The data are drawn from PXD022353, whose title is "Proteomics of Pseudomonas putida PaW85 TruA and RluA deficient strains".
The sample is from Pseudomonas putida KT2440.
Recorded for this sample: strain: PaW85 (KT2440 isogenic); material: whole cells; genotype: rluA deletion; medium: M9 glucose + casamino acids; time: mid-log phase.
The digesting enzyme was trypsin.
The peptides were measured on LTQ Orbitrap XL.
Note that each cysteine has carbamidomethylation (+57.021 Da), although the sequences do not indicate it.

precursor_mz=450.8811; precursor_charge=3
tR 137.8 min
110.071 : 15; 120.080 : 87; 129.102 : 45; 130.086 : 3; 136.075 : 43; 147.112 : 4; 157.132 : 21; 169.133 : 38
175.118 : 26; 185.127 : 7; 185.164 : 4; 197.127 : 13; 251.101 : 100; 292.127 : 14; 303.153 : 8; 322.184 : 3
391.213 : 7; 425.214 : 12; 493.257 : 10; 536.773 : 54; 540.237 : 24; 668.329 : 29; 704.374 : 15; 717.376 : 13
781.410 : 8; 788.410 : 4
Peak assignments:
120.08  immonium F
136.08  immonium Y
175.12  y1
251.10  a2
292.13  int(SGF)
391.21  y6 2+
425.21  y3
493.26  y8 2+
536.77  y9 2+
540.24  y4
668.33  y5
781.41  y6
Suggested sequence: DYSGFLKDYSR - 0.99
Mods: none
Formula: C61H87N15O20
Precursor mass error: -2.7 ppm
Intensity explained: 68%
Bond coverage: 7 of 10
Source protein: DUF3313 domain-containing protein (PP_3145, Q88I56)
Residues: 77-87
Species: Pseudomonas putida
Measured neutral mass: 1349.621 Da